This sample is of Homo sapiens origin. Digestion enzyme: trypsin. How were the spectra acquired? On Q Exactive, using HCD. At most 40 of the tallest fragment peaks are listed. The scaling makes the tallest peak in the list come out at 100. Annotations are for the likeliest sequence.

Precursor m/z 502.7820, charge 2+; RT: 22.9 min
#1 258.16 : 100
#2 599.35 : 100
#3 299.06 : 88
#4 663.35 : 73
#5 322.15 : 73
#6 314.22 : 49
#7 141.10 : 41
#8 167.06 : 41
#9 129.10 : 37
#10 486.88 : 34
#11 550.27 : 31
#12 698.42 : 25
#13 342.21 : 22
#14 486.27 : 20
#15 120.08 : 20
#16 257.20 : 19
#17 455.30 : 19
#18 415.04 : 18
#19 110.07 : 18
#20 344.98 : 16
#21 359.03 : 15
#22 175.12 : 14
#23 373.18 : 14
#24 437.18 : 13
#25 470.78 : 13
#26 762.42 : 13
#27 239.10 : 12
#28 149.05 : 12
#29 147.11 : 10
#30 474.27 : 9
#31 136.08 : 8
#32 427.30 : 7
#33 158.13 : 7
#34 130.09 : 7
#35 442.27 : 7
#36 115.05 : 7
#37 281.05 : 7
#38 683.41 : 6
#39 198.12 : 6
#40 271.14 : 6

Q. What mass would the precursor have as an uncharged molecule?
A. From (m/z − 1.00728) × 2 we get 1003.549 Da.

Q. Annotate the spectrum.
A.
  175.12 y1
  322.15 y2
  437.18 y3
  550.27 y4
  663.35 y5
  762.42 y6
  342.21 b2
  455.30 b3
  683.41 b5
  258.16 y2-CH4SO
  373.18 y3-CH4SO
  486.27 y4-CH4SO
  599.35 y5-CH4SO
  698.42 y6-CH4SO
  314.22 a2
  427.30 a3
  470.78 p-CH4SO^2

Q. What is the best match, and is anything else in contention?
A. K[GG]VILDM[Oxidation]R - 0.99